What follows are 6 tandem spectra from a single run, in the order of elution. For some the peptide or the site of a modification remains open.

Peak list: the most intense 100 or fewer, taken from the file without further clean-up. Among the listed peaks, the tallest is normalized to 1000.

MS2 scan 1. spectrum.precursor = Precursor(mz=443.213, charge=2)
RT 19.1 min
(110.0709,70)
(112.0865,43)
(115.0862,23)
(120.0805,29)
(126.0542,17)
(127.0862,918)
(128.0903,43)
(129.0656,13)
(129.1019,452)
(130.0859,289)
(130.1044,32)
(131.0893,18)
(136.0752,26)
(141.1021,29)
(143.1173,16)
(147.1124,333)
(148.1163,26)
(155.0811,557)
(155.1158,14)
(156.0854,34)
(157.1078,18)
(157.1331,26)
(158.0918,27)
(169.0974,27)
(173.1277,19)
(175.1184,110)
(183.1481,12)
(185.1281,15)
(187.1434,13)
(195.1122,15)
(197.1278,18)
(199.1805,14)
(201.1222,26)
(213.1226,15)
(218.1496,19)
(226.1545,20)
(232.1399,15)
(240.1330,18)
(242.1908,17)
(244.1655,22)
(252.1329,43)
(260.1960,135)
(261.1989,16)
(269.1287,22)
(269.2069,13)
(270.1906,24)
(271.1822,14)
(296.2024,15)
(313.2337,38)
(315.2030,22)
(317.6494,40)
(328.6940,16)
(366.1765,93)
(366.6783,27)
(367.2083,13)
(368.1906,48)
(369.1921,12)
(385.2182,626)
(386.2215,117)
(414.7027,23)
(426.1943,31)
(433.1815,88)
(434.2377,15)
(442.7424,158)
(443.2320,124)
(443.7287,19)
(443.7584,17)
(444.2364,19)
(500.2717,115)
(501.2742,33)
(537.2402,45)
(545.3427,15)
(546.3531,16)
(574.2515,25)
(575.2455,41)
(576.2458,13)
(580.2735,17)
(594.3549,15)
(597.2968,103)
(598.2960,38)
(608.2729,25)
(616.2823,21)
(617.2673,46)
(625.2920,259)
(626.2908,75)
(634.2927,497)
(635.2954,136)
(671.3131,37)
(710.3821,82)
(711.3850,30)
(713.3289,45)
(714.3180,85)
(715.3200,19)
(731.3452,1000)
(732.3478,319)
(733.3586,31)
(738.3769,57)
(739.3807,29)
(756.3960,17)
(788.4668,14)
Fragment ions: 175.12 is y1; 232.14 is y2; 537.24 is y4; 634.29 is y5; 317.65 is y5++; 731.35 is y6; 366.18 is y6++; 414.70 is y7++; 155.08 is b2; 252.13 is b3; 157.11 is y1-H2O; 158.09 is y1-NH3; 433.18 is y3-NH3; 616.28 is y5-H2O; 617.27 is y5-NH3; 713.33 is y6-H2O; 714.32 is y6-NH3; 127.09 is a2; 195.11 is int. PP; 112.09 is R-NH3 immonium; 128.09 is a2 iso1; 156.09 is b2 iso1; 366.68 is y6++ iso1; 635.30 is y5 iso1; 715.32 is y6-NH3 iso1; 732.35 is y6 iso1
Interpretation: GPPPSW[Dioxidation]GR, probability 0.90
Bonds covered: 6 of 7; Protein match: Serine/arginine-rich splicing factor 3 (SRSF3, P84103); Protein's organism: Homo sapiens

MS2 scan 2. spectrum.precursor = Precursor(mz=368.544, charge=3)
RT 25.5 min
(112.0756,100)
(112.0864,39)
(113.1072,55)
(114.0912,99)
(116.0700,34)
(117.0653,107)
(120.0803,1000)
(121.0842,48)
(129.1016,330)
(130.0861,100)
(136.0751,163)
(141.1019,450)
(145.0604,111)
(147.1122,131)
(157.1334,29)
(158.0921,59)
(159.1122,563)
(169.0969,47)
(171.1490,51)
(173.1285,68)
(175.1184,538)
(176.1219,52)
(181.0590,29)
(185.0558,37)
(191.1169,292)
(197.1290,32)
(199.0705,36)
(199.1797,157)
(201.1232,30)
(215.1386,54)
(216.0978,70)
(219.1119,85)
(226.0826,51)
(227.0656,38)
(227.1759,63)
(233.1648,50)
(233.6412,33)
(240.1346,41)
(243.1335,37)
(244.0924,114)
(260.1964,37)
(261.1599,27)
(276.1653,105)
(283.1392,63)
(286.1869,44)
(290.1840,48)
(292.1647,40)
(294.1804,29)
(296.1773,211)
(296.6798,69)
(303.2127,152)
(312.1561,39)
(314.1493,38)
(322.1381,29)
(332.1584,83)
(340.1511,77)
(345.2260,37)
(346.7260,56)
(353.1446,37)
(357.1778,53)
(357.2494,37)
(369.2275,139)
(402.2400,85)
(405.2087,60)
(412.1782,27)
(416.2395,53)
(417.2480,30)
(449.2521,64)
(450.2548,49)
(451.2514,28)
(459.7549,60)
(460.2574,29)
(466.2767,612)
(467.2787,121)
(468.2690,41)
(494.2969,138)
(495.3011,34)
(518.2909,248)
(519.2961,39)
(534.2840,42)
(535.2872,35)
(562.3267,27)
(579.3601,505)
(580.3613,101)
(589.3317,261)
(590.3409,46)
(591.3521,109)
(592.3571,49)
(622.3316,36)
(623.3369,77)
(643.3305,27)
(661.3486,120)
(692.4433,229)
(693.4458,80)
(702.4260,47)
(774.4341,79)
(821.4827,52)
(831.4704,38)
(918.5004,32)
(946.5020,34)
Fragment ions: 175.12 is y1; 303.21 is y2; 466.28 is y3; 233.64 is y3++; 579.36 is y4; 290.18 is y4++; 692.44 is y5; 346.73 is y5++; 821.48 is y6; 468.27 is y7++; 169.10 is b2; 283.14 is b3; 412.18 is b4; 158.09 is y1-NH3; 286.19 is y2-NH3; 449.25 is y3-NH3; 562.33 is y4-NH3; 402.24 is y6-H2O++; 918.50 is y7-NH3; 459.75 is y7-NH3++; 141.10 is a2; 357.18 is int. NEL; 112.09 is R-NH3 immonium; 136.08 is Y immonium; 176.12 is y1 iso1; 460.26 is y7-NH3++ iso1; 467.28 is y3 iso1; 580.36 is y4 iso1; 693.45 is y5 iso1
Interpretation: S[Dehydrated]VNELIYKR, probability 0.90
Bonds covered: 7 of 8; Protein match: Large ribosomal subunit protein uL30 (RPL7, P18124); Protein's organism: Homo sapiens

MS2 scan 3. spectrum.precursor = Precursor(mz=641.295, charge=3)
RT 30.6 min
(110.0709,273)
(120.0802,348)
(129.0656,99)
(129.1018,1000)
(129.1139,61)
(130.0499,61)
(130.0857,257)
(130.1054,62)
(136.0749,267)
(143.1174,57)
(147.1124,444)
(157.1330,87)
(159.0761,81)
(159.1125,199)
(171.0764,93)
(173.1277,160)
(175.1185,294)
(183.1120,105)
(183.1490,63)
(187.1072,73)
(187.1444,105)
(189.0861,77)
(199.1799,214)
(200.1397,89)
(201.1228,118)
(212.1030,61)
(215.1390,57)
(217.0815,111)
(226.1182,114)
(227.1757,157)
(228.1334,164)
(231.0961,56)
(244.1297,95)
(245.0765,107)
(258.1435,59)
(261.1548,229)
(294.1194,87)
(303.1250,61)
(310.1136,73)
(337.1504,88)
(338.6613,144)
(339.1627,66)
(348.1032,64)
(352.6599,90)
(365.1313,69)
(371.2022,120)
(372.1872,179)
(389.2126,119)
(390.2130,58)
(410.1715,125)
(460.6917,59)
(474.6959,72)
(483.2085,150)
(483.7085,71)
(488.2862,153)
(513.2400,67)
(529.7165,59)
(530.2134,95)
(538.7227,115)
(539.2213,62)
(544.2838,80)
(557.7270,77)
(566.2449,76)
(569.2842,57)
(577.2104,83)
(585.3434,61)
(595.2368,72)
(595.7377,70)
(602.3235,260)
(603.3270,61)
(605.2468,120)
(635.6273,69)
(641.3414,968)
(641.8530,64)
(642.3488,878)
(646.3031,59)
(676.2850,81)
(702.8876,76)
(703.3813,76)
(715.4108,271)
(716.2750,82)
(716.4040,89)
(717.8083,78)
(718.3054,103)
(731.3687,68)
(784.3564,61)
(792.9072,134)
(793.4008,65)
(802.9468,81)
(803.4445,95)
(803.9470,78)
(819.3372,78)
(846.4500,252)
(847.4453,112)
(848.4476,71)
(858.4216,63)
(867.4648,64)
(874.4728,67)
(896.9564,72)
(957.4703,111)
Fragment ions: 147.11 is y1; 261.15 is y2; 389.21 is y3; 488.29 is y4; 602.32 is y5; 715.41 is y6; 846.45 is y7; 348.10 is b3; 605.25 is b5; 303.13 is b5++; 352.66 is b6++; 819.34 is b7; 410.17 is b7++; 474.70 is b8++; 538.72 is b9++; 717.81 is b12++; 129.10 is y1-H2O; 130.09 is y1-NH3; 244.13 is y2-NH3; 371.20 is y3-H2O; 372.19 is y3-NH3; 957.47 is y8-NH3; 294.12 is b5-H2O++; 529.72 is b9-H2O++; 530.21 is b9-NH3++; 595.24 is b10-H2O++; 635.63 is prec-NH3+++; 390.21 is y3 iso1; 539.22 is b9++ iso1; 595.74 is b10-H2O++ iso1; 603.33 is y5 iso1; 718.31 is b12++ iso1
Interpretation: M[Oxidation]S[Dehydrated]MKEVDEQMLNVQNK, probability 0.40; MS[Dehydrated]M[Oxidation]KEVDEQMLNVQNK, probability 0.25; MSM[Oxidation]KE[Dehydrated]VDEQMLNVQNK, probability 0.20
The peaks do not settle the modification site.

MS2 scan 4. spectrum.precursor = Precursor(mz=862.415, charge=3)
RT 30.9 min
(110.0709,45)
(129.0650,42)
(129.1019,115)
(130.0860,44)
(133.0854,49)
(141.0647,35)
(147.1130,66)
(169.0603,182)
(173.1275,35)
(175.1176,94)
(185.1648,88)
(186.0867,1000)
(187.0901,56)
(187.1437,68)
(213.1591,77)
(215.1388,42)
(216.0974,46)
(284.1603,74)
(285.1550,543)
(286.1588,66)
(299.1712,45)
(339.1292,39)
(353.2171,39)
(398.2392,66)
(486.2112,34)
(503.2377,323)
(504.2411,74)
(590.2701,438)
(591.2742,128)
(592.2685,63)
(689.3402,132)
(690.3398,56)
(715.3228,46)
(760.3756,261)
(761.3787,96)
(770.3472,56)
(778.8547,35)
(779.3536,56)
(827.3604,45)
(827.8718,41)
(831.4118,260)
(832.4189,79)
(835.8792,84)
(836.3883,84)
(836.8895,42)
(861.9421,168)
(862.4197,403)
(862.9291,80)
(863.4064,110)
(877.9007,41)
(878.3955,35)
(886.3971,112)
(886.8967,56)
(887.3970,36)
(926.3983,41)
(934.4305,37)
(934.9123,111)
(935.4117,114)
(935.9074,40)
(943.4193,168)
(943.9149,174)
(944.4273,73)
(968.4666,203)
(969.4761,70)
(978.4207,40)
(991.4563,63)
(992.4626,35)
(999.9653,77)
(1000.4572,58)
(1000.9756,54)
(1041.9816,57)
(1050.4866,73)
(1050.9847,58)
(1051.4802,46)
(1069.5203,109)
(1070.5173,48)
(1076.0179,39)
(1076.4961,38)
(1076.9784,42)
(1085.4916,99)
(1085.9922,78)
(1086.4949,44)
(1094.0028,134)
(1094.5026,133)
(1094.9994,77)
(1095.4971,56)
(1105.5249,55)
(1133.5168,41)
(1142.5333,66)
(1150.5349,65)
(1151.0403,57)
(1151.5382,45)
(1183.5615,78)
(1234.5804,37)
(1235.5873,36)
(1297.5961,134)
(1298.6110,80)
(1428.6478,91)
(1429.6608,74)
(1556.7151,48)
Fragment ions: 175.12 is y1; 503.24 is y4; 590.27 is y5; 689.34 is y6; 760.38 is y7; 831.41 is y8; 968.47 is y9; 1069.52 is y10; 1183.56 is y11; 1297.60 is y12; 1428.65 is y13; 1556.72 is y14; 778.85 is y14++; 835.88 is y15++; 886.40 is y16++; 943.42 is y17++; 999.97 is y18++; 1050.49 is y19++; 1094.00 is y20++; 1150.53 is y21++; 186.09 is b2; 285.16 is b3; 398.24 is b4; 486.21 is y4-NH3; 770.35 is y14-NH3++; 827.36 is y15-NH3++; 934.91 is y17-NH3++; 991.46 is y18-NH3++; 1041.98 is y19-NH3++; 1085.49 is y20-NH3++; 169.06 is b2-NH3; 185.16 is int. VL-CO; 187.14 is int. TI-CO; 213.16 is int. VL; 215.14 is int. TI; 216.10 is int. NT; 284.16 is int. VSP; 110.07 is H immonium; 187.09 is b2 iso1; 286.16 is b3 iso1; 504.24 is y4 iso1; 591.27 is y5 iso1; 690.34 is y6 iso1; 761.38 is y7 iso1; 779.35 is y14++ iso1; 832.42 is y8 iso1; 836.39 is y15++ iso1; 836.89 is y15++ iso2; 886.90 is y16++ iso1; 887.40 is y16++ iso2; 935.41 is y17-NH3++ iso1; 935.91 is y17-NH3++ iso2; 943.91 is y17++ iso1; 969.48 is y9 iso1; 1050.98 is y19++ iso1; 1051.48 is y19++ iso2; 1070.52 is y10 iso1; 1085.99 is y20-NH3++ iso1; 1086.49 is y20-NH3++ iso2; 1094.50 is y20++ iso1; 1095.00 is y20++ iso2; 1095.50 is y20++ iso3; 1151.04 is y21++ iso1; 1151.54 is y21++ iso2; 1429.66 is y13 iso1
Interpretation: GQVLSTINTNQMNNTHAAVSPC[+71.0371]GR via the M+1 peak, probability 0.90
Protein match: Transducin beta-like protein 2 (TBL2, Q9Y4P3); Protein's organism: Homo sapiens

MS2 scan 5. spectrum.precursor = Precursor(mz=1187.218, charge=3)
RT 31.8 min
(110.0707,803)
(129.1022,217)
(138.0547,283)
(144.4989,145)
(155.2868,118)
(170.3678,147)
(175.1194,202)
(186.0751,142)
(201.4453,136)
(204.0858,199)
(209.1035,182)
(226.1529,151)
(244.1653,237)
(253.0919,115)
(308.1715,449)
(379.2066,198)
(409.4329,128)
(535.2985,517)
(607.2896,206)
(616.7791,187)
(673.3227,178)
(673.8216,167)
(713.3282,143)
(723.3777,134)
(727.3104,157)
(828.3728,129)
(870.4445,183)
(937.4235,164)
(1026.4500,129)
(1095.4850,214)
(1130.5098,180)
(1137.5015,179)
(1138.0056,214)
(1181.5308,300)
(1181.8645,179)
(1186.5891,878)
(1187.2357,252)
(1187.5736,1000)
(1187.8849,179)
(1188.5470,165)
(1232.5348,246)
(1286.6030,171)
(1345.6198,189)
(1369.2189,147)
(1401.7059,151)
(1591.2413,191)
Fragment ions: 244.17 is y2; 535.30 is y5; 723.38 is y7; 870.44 is y8; 308.17 is b3; 379.21 is b4; 607.29 is b7; 937.42 is b10; 1095.49 is b12; 1232.53 is b13; 616.78 is b13++; 1345.62 is b14; 673.32 is b14++; 1137.50 is b24++; 129.10 is y1-H2O; 226.15 is y2-H2O; 209.10 is int. HA; 110.07 is H immonium; 673.82 is b14++ iso1; 1138.01 is b24++ iso1
Interpretation: LGHAGGNQSDASHLLNQSGGAGEDC[+71.0371]QIFSTPGHPK via the M+1 peak, probability 0.90
Protein match: RNA-binding protein 27 (RBM27, Q9P2N5); Protein's organism: Homo sapiens

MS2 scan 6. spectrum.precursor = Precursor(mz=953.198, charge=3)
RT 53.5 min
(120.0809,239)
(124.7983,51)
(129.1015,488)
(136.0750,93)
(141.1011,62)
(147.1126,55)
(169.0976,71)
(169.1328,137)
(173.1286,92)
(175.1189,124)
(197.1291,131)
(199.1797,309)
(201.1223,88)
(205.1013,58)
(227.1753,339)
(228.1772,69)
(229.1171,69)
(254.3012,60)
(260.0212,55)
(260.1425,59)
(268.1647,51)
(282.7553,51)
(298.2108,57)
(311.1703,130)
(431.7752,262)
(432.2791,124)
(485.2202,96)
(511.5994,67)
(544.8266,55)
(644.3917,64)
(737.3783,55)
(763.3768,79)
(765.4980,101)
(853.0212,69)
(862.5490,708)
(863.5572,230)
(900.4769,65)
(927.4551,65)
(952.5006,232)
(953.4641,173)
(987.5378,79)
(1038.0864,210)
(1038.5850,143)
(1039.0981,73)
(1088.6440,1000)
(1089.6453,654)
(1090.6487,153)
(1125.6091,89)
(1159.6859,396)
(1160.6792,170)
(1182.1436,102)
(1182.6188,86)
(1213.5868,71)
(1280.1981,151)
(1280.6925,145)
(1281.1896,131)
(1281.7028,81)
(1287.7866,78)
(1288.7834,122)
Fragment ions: 175.12 is y1; 765.50 is y7; 862.55 is y8; 431.78 is y8++; 1088.64 is y10; 544.83 is y10++; 1159.69 is y11; 1287.79 is y12; 644.39 is y12++; 1038.09 is y19++; 1182.14 is y21++; 1280.20 is y23++; 227.18 is b2; 298.21 is b3; 199.18 is a2; 141.10 is int. AP-CO; 169.10 is int. AP; 169.13 is int. PV-CO; 197.13 is int. PV; 260.14 is int. MK; 268.16 is int. APV; 311.17 is int. PVN; 485.22 is int. PVNC[+71.0371]; 120.08 is F immonium; 228.18 is b2 iso1; 432.28 is y8++ iso1; 863.56 is y8 iso1; 1038.59 is y19++ iso1; 1089.65 is y10 iso1; 1090.65 is y10 iso2; 1160.68 is y11 iso1; 1280.69 is y23++ iso1; 1281.19 is y23++ iso2; 1288.78 is y12 iso1
Interpretation: LLAPVNC[+71.0371]PIADFLMKAPEPPPALIVR via the M+1 peak, probability 0.90
Protein match: 3'-5' RNA helicase YTHDC2 (YTHDC2, Q9H6S0); Protein's organism: Homo sapiens

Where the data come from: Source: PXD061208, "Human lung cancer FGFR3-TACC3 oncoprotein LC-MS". In terms of species, the sample is from Homo sapiens. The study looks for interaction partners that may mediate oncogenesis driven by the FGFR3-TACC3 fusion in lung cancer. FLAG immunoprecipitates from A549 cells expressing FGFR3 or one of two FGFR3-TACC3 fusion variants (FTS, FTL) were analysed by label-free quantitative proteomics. Sample details: strain: A549; material: cell lysate immunoprecipitate; genotype: FGFR3 overexpression; extract: anti-FLAG immunoprecipitation. Digested with trypsin. The measurements used Orbitrap Exploris 480 as the mass spectrometer and HCD for fragmentation.